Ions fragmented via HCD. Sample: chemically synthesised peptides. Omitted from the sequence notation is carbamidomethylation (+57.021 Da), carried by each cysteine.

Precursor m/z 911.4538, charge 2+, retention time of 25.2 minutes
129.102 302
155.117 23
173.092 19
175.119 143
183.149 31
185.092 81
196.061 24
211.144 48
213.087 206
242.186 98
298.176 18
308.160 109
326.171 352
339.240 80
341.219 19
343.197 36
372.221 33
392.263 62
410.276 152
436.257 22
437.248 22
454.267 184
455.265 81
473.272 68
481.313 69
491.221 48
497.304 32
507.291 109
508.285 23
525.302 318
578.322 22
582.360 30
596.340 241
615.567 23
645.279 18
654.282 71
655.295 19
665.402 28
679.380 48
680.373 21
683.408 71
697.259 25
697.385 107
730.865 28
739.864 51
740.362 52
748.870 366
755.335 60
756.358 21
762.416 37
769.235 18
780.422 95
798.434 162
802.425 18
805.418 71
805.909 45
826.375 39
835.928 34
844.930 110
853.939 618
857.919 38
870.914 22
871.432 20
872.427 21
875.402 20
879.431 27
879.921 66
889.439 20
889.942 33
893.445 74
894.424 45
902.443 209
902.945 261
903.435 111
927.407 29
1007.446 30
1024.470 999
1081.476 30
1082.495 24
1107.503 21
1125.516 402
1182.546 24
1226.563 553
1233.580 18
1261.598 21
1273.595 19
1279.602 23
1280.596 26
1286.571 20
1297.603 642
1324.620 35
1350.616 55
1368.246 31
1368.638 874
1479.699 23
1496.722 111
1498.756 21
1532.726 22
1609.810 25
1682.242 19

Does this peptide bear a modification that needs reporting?
The answer is no.

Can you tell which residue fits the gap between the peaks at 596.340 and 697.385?
With a residue mass of 101.048, threonine (T) matches the gap of 101.045.

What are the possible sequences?
  DPLKAATTPTATYNSDR, probability 0.99

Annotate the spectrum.
y9 1024.470 | y13 1368.638 | y12 1297.603 | y16 2+ 853.939 | y11 1226.563 | y10 1125.516 | y14 2+ 748.870 | b3 326.171 | b5 525.302 | prec-NH3 2+ 902.945 | b6 596.340 | prec-H2O 2+ 902.443 | b2 213.087 | b4 454.267 | b8 798.434 | internal-PLKA 410.276 | y1 175.119 | y14 1496.722 | y16-H2O 2+ 844.930 | b3-H2O 308.160 | b5-H2O 507.291 | b7 697.385 | internal-LK 242.186 | b8-H2O 780.422 | a2 185.092 | internal-PLK 339.240 | y15 2+ 805.418 | y5 654.282 | internal-PLKAA 481.313 | y6 755.335 | y13-H2O 1350.616 | y14-NH3 2+ 740.362 | y14-H2O 2+ 739.864 | y4 491.221 | internal-PL 211.144 | b7-H2O 679.380 | y7 826.375 | internal-KAAT 372.221 | a5 497.304 | internal-PL-CO 183.149 | internal-PLKAAT 582.360 | y9-NH3 1007.446 | y15 1609.810 | y14-NH3 1479.699 | b4-H2O 436.257 | y10-H2O 1107.503 | internal-AT 173.092 | a3 298.176